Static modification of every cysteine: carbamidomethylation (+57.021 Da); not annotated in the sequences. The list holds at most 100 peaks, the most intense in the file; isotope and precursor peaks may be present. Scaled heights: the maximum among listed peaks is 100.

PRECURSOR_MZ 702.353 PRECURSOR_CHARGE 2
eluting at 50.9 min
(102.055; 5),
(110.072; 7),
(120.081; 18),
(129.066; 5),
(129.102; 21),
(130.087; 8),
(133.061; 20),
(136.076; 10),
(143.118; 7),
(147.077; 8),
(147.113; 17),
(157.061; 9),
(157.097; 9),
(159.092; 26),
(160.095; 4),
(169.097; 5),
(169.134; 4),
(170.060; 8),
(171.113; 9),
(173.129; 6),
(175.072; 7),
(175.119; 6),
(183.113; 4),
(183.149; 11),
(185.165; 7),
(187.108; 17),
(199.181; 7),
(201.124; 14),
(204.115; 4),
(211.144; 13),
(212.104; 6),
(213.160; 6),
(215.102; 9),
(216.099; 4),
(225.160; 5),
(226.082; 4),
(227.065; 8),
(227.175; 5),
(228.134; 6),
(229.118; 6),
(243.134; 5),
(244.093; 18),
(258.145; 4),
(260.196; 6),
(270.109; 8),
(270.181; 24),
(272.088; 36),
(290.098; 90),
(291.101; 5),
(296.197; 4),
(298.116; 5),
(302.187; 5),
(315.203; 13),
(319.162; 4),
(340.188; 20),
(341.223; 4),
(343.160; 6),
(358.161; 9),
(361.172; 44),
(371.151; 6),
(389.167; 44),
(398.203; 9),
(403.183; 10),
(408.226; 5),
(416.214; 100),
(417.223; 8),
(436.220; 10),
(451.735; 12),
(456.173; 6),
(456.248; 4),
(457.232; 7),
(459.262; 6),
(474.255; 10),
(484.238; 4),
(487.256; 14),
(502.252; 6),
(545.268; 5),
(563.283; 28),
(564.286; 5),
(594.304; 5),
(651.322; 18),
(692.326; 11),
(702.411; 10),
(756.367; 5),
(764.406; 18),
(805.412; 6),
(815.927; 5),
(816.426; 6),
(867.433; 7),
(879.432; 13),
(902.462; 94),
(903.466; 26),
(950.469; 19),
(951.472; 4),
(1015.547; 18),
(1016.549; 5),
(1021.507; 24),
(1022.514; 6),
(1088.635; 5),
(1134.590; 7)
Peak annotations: {"147.113": "y1+", "319.162": "y3+", "416.214": "y4+", "563.283": "y5+", "692.326": "y6+", "805.412": "y7+", "902.462": "y8+", "451.735": "y8++", "1015.547": "y9+", "175.072": "b2+", "290.098": "b3+", "389.167": "b4+", "502.252": "b5+", "129.102": "y1-H2O+", "130.087": "y1-NH3+", "398.203": "y4-H2O+", "545.268": "y5-H2O+", "157.061": "b2-H2O+", "272.088": "b3-H2O+", "484.238": "b5-H2O+", "147.077": "a2+", "361.172": "a4+", "474.255": "a5+", "183.149": "int. LP-CO", "185.165": "int. VL-CO", "187.108": "int. DV-CO", "211.144": "int. LP", "213.160": "int. VL", "215.102": "int. DV", "243.134": "int. LE", "270.109": "int. PGD", "340.188": "int. PLE", "487.256": "int. PLEF", "102.055": "E immonium", "120.081": "F immonium", "291.101": "b3+ isotope", "564.286": "y5+ isotope", "903.466": "y8+ isotope", "1016.549": "y9+ isotope"}
Sequence: SSDVLPLEFPGDK [99%]
Modifications: none; Explained intensity: 60%; Bond coverage: 10 of 12; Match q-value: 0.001; Protein match: Rho GDP-dissociation inhibitor (RDI1, Q12434); Position in protein: 51-63; Neutral mass: 1402.691 Da; Termini: one end was not made by the enzyme

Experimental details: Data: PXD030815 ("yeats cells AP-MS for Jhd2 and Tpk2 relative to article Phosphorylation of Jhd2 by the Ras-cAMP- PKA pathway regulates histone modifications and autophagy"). Derived from Saccharomyces cerevisiae. Experimental condition: material: affinity-purified protein complexes from cell lysate; medium: YPD rich medium; time: grown to OD600 1.0; extract: anti-FLAG or IgG bead affinity purification, on-bead trypsin digest. The proteins underwent trypsin digestion. Instrument = Q Exactive HF; fragmentation = HCD.